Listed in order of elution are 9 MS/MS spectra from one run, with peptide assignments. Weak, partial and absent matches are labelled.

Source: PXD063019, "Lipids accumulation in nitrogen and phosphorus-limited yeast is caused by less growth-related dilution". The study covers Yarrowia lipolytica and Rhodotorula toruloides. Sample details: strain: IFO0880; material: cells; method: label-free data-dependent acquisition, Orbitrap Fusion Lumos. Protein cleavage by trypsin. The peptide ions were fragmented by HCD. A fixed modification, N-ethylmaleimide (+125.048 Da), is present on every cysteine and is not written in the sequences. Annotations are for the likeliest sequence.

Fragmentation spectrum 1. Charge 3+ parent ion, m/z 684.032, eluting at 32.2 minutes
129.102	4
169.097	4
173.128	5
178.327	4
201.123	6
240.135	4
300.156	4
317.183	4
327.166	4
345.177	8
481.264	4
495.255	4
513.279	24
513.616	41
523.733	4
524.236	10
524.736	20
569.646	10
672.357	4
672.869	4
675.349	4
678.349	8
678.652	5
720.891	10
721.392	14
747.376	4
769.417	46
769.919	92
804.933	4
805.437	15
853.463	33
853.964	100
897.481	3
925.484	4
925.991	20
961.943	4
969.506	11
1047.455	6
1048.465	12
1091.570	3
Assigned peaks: 173.128 a2+ | 201.123 b2+ | 240.135 b3-H2O+ | 317.183 a4+ | 327.166 b4-H2O+ | 345.177 b4+ | 495.255 b6-H2O+ | 672.357 y13++ | 678.349 p-NH3+++ | 720.891 y14++ | 721.392 y14++ 13C | 769.417 y15++ | 804.933 y16++ | 853.463 y17++ | 925.484 y19++
Rank 1: LSGSPAPPPRPPPPSGSPAQR [high, 90%]
Share of listed intensity explained: 28%; Protein match: BY PROTMAP: gi|342320542|gb|EGU12482.1| Parotid hormone [Rhodotorula glutinis ATCC 204091] (FGENESH: predicted gene_7.101, A0A0K3CH55); Protein positions: 649-669; Order not fixed by the main ion series: L1-S2, G3-S4, P9-R21

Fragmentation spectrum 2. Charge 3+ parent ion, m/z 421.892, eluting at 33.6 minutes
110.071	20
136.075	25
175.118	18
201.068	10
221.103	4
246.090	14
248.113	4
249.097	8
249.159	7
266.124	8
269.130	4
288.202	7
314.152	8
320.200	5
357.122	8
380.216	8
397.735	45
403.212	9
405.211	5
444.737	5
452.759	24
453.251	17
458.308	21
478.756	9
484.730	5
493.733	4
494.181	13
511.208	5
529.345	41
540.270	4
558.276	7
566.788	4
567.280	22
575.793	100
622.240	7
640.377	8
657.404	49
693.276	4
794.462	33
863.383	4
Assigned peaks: 110.071 imm. H | 175.118 y1+ | 266.124 internal QH | 288.202 y2+ | 314.152 a2+ | 357.122 internal CQ | 397.735 y7++ | 453.251 y8-NH3++ | 458.308 y4+ | 494.181 internal CQH | 529.345 y5+ | 567.280 y9-NH3++ | 575.793 y9++ | 622.240 internal CQHQ | 640.377 y6-NH3+ | 657.404 y6+ | 794.462 y7+ | 863.383 b7+
Rank 1: ICQHQAGLIR [very high, 99%]
Share of listed intensity explained: 71%; Protein match: FGENESH: predicted gene_6.216 protein (FGENESH: predicted gene_6.216, A0A061B553); Protein positions: 23-32; Order not fixed by the main ion series: C2-Q3

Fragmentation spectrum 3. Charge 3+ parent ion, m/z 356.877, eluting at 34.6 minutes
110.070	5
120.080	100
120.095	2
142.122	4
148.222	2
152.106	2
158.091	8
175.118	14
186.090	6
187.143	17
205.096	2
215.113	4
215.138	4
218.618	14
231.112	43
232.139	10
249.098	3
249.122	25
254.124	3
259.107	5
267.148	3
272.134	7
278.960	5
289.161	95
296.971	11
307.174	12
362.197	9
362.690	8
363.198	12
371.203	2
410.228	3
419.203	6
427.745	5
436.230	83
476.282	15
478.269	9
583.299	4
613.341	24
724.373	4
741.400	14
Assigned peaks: 110.070 imm. H | 158.091 y1-NH3+ | 175.118 y1+ | 187.143 a2+ | 215.138 b2+ | 307.174 y5++ | 362.197 y6-H2O++ | 362.690 y6-NH3++ | 363.198 y3+ | 371.203 y6++ | 427.745 y7++ | 476.282 y4+ | 478.269 y8++ | 613.341 y5+ | 724.373 y6-NH3+ | 741.400 y6+
Rank 1: LTLQHLSTR [very high, 99%]
Share of listed intensity explained: 27%; Order not fixed by the main ion series: S7-T8

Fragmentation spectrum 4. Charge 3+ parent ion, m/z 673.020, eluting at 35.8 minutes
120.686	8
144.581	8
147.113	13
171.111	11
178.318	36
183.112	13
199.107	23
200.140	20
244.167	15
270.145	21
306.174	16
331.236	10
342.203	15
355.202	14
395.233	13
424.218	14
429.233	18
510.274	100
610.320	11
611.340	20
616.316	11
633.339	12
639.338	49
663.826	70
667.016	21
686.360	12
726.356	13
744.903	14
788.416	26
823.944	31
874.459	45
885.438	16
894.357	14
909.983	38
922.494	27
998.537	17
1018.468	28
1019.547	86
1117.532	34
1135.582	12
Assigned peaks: 147.113 y1+ | 171.111 a2+ | 199.107 b2+ | 270.145 b3+ | 306.174 y5++ | 424.218 b5-H2O+ | 510.274 y9++ | 610.320 b7-H2O+ | 611.340 y5+ | 639.338 y18+++ | 667.016 p-H2O+++ | 686.360 y12-H2O++ | 726.356 y6+ | 744.903 y13++ | 788.416 y14++ | 823.944 y15++ | 874.459 y16++ | 885.438 b9+ | 909.983 y17++ | 922.494 y8+ | 1019.547 y9+
Rank 1: TPATASVEQLPPVDHGNRK [very high, 99%]
Share of listed intensity explained: 62%; Protein match: Uncharacterized protein (FGENESH: predicted gene_9.258, A0A0K3CPD6); Protein positions: 114-132; Order not fixed by the main ion series: V7-Q9, P12-V13, H15-R18

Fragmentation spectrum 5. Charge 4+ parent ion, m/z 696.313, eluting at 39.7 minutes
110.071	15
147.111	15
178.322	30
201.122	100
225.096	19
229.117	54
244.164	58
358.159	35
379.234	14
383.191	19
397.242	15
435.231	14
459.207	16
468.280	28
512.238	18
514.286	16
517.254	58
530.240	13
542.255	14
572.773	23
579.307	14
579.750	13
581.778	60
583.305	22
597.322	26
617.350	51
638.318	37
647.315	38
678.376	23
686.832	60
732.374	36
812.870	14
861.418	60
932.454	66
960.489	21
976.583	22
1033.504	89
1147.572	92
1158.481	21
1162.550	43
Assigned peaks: 110.071 imm. H | 225.096 b2+ | 435.231 y3+ | 542.255 b15+++ | 579.750 y9++ | 647.315 y5+ | 812.870 b15++ | 861.418 b16++ | 1158.481 y9+
Rank 1: HSPVYTPHPSHPTADPACDPDYPR [low, 60%]
Probably co-isolated: DLETAEDQWRK (2+), giving 147.111 y1+ | 229.117 b2+ | 358.159 b3+ | 459.207 b4+ | 530.240 b5+ | 617.350 y4+ | 732.374 y5+ | 932.454 y7+ | 1033.504 y8+ | 1162.550 y9+

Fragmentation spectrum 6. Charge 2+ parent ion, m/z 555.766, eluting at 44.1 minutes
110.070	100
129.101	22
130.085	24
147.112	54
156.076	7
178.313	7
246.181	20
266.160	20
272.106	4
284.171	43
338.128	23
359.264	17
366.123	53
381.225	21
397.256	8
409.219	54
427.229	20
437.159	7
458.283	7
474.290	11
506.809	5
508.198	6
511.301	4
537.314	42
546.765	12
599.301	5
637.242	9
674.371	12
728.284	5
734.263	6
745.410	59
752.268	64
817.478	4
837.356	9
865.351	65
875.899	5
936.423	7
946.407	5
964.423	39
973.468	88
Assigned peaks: 110.070 imm. H | 129.101 y1-H2O+ | 130.085 y1-NH3+ | 147.112 y1+ | 246.181 y2+ | 338.128 a2+ | 359.264 y3+ | 366.123 b2+ | 437.159 b3+ | 474.290 y4+ | 508.198 b4+ | 546.765 p-H2O++ | 637.242 b5+ | 674.371 y6+ | 734.263 b6-H2O+ | 745.410 y7+ | 752.268 b6+ | 837.356 a7+ | 865.351 b7+ | 936.423 a8+ | 946.407 b8-H2O+ | 964.423 b8+ | 973.468 y8+
Rank 1: HCAAEDLVK [very high, 99%]
Share of listed intensity explained: 73%; Order not fixed by the main ion series: none

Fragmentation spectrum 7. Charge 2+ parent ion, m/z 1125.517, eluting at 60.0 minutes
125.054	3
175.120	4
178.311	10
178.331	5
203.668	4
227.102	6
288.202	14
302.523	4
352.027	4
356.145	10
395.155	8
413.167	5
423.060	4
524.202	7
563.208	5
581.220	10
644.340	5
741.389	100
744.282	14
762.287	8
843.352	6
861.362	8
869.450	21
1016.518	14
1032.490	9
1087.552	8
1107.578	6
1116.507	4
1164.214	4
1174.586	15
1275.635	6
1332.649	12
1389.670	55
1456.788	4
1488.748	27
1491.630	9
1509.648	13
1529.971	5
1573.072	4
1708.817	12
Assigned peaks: 175.120 y1+ | 227.102 internal PE | 288.202 y2+ | 356.145 internal PEE | 395.155 b4-H2O+ | 413.167 b4+ | 524.202 b5-H2O+ | 581.220 b6-H2O+ | 644.340 y6+ | 741.389 y7+ | 744.282 b7-H2O+ | 762.287 b7+ | 843.352 b8-H2O+ | 861.362 b8+ | 869.450 y9+ | 1016.518 y10+ | 1032.490 y21++ | 1087.552 y11+ | 1116.507 p-H2O++ | 1174.586 y12+ | 1275.635 y13+ | 1332.649 y14+ | 1389.670 y15+ | 1488.748 y16+ | 1491.630 b16-H2O+ | 1509.648 b16+ | 1708.817 y18+
Rank 1: EGPEEGYVGGTSAFGAPPGSDLR [very high, 99%]
Share of listed intensity explained: 87%; Protein match: Alpha/Beta hydrolase fold (FGENESH: predicted gene_6.120, A0A0K3CFK3); Protein positions: 73-95; Order not fixed by the main ion series: E1-G2, P3-E4, G6-Y7, G15-A16, P18-D21

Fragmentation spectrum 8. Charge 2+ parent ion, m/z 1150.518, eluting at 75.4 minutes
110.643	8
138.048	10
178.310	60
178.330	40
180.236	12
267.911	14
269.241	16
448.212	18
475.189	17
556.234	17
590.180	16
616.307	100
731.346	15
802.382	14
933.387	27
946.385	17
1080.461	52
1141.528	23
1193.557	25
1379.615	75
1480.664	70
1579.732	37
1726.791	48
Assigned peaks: 448.212 y4+ | 556.234 b6-H2O+ | 616.307 y6+ | 731.346 y7+ | 802.382 b8-H2O+ | 933.387 y9+ | 1080.461 y10+ | 1141.528 p-H2O++ | 1193.557 y11+ | 1379.615 y13+ | 1480.664 y14+ | 1579.732 y15+ | 1726.791 y16+
Rank 1: SNGTDVFVTGEIFDSDPAGSER [high, 90%]
Share of listed intensity explained: 71%; Order not fixed by the main ion series: S1-V6, G10-E11, D14-S15, P17-A18, G19-R22

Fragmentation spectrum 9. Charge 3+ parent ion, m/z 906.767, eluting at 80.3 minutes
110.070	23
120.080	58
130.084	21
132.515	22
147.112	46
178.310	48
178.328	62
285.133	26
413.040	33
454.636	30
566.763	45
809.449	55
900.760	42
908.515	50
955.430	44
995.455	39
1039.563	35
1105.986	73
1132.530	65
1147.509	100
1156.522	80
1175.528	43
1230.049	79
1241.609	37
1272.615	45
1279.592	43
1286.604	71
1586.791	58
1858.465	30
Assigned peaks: 110.070 imm. H | 120.080 imm. F | 130.084 y1-NH3+ | 147.112 y1+ | 285.133 internal FH | 566.763 y9++ | 809.449 b7+ | 900.760 p-H2O+++ | 908.515 b8+ | 955.430 y15++ | 995.455 y8+ | 1039.563 b9+ | 1105.986 b18++ | 1132.530 y9+ | 1147.509 b19-H2O++ | 1156.522 b19++ | 1175.528 y19++ | 1230.049 b20++ | 1279.592 y10+ | 1286.604 b21++ | 1586.791 b13+
Rank 1: LVRPEVDVMCTAFHDNEETFLK [very high, 99%]
Share of listed intensity explained: 78%; Protein match: Albumin (ALB, P02768); Protein positions: 139-160; Order not fixed by the main ion series: L1-R3, P4-D7, C10-A12, D15-E18